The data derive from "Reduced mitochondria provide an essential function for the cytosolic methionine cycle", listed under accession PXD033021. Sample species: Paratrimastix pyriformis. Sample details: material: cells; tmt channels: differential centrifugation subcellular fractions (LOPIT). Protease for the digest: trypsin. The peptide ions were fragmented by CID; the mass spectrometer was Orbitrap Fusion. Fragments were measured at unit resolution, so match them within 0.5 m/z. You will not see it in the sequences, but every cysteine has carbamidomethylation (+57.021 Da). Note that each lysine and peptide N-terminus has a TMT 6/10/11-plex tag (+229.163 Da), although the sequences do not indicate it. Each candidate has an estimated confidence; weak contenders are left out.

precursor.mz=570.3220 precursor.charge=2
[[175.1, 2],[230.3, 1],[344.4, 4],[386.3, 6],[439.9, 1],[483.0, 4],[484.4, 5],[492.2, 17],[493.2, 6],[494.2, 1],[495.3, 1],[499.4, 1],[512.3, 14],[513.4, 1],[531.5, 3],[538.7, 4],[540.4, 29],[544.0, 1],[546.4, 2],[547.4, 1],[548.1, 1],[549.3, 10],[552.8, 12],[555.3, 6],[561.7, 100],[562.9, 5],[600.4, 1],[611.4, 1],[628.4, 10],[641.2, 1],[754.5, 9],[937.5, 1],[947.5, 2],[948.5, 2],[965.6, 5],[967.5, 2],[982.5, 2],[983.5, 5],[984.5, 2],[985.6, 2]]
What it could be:
* RLESYSR (high, 98%)
Molecular formula: C46[13C]4H83N14[15N]O15
Theoretical neutral mass: 1138.6298 Da
Backbone bonds with an ion: 4 of 6
Order not shown by the fragments: S4-S6
Fragment ions:
175.1  y1
386.3  b1
499.4  b2
512.3  y4
513.4  y4 iso1
561.7  prec-H2O^2+
600.4  a3
611.4  b3-NH3
628.4  b3
754.5  y6
947.5  b6-H2O
965.6  b6